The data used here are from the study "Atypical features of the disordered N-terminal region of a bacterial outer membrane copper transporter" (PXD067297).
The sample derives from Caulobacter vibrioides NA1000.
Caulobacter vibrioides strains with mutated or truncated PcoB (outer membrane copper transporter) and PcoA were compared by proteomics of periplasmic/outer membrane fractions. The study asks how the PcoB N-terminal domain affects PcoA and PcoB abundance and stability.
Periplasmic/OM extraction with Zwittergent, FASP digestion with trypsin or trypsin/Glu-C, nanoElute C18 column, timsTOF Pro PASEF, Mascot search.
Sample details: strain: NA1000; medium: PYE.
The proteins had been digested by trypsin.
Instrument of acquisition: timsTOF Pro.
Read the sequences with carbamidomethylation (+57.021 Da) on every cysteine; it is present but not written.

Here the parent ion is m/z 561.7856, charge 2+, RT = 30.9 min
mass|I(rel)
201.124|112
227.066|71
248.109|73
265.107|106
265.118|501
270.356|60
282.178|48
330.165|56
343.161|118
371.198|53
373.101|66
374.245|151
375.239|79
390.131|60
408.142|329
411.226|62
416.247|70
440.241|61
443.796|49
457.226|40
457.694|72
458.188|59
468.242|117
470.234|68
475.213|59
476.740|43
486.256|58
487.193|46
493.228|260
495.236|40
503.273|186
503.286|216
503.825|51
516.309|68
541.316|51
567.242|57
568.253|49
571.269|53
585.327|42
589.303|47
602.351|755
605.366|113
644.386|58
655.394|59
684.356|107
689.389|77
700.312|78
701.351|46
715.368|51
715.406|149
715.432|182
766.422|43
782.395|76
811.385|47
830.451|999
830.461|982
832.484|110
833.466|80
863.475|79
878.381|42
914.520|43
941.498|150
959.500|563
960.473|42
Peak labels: 374.245 is y3; 503.286 is y4; 602.351 is y5; 715.432 is y6; 830.461 is y7; 959.500 is y8; 408.142 is b3; 486.256 is y4-NH3; 585.327 is y5-NH3; 941.498 is y8-H2O; 390.131 is b3-H2O; 265.118 is a2; 343.161 is internal VEN; 457.226 is internal EDIV
Rank 1: YEDIVENLK (prob. 99%)
Theoretical neutral mass: 1121.5605 Da; Precursor error: -3.4 ppm; Intensity explained: 47%; Bonds covered: 6 of 8; Taxon: Caulobacter vibrioides; Residues the ladder does not order: N7-K9